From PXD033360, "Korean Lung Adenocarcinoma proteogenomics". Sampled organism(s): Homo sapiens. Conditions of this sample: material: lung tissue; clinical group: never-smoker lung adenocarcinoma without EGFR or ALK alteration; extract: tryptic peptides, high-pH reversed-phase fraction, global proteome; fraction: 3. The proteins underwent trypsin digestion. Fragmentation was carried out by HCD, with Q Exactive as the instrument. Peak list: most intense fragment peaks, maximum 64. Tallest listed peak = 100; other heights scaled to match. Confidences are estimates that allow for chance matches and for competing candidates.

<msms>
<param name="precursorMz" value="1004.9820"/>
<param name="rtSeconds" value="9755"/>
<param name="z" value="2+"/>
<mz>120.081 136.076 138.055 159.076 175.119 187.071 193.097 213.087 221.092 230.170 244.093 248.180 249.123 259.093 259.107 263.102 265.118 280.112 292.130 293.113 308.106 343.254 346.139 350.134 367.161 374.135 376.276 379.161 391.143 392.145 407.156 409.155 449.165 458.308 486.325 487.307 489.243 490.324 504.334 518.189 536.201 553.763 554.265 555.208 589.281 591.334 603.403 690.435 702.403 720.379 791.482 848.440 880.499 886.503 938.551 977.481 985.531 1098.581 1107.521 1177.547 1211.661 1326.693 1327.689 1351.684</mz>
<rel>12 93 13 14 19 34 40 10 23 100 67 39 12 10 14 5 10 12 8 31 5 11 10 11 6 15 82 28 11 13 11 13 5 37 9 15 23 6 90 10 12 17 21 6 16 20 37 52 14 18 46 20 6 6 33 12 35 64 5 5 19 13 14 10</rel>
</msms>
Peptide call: DAGYEFDIC[+57.0215]FTSVQK[+229.1629] [very high, 99%]
Mods: carbamidomethylation on C9 and a TMT 6/10/11-plex tag on K15
Formula: C87[13C]4H134N19[15N]O29S
Theoretical neutral mass: 2007.9451 Da
Mass error: +2.2 ppm
Cleavages seen: 13 of 14
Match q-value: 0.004
Protein's organism: Homo sapiens
Order not fixed by the main ion series: D1-A2
Labelled peaks: y1 376.276 | y2 504.334 | y3 603.403 | y4 690.435 | y5 791.482 | y6 938.551 | y7 1098.581 | y8 1211.661 | y9 1326.693 | b2 187.071 | b3 244.093 | b4 407.156 | b5 536.201 | y2-H2O 486.325 | y2-NH3 487.307 | b5-H2O 518.189 | a2 159.076 | a4 379.161 | GY-CO internal 193.097 | GY internal 221.092 | FT internal 249.123 | FD internal 263.102 | YE-CO internal 265.118 | C[+57.0215]F-CO internal 280.112 | AGY internal 292.130 | YE internal 293.113 | C[+57.0215]F internal 308.106 | GYE internal 350.134 | EFD-H2O internal 374.135 | C[+57.0215]FT-H2O internal 391.143 | EFD internal 392.145 | C[+57.0215]FT internal 409.155 | YEFD internal 555.208 | immonium F 120.081 | immonium Y 136.076 | whole tag 230.170 | y9 isotope 1327.689